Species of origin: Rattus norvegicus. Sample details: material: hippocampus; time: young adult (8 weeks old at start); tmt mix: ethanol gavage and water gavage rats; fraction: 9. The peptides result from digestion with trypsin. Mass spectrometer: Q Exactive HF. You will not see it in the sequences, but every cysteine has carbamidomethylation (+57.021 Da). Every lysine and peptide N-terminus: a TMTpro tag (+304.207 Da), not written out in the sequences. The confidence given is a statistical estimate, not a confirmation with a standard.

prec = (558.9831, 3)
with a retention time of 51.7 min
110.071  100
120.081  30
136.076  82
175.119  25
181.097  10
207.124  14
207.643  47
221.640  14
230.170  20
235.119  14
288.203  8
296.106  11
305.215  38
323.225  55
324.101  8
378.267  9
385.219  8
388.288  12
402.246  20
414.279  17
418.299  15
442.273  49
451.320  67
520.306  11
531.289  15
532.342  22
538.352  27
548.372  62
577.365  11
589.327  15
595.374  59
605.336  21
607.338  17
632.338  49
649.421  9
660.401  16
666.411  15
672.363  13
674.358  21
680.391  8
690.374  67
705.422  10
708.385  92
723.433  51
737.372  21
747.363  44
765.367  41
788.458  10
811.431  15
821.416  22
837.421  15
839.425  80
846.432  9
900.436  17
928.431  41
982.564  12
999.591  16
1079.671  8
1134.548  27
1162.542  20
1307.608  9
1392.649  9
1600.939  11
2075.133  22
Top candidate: NTSTMIGAGSK
Match probability: 99%
Elemental formula: C58[13C]14H125N15[15N]4O23S | Calculated mass: 1673.9268 Da | Precursor error: +0.4 ppm | Matched intensity: 35% | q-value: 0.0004 | Neutral mass: 1673.927 Da
Peak labels: 451.320 (y1) | 538.352 (y2) | 595.374 (y3) | 666.411 (y4) | 723.433 (y5) | 520.306 (b2) | 607.338 (b3) | 708.385 (b4) | 839.425 (b5) | 577.365 (y3-H2O) | 705.422 (y5-H2O) | 589.327 (b3-H2O) | 690.374 (b4-H2O) | 821.416 (b5-H2O) | 680.391 (a4) | 811.431 (a5) | 305.215 (cleaved tag)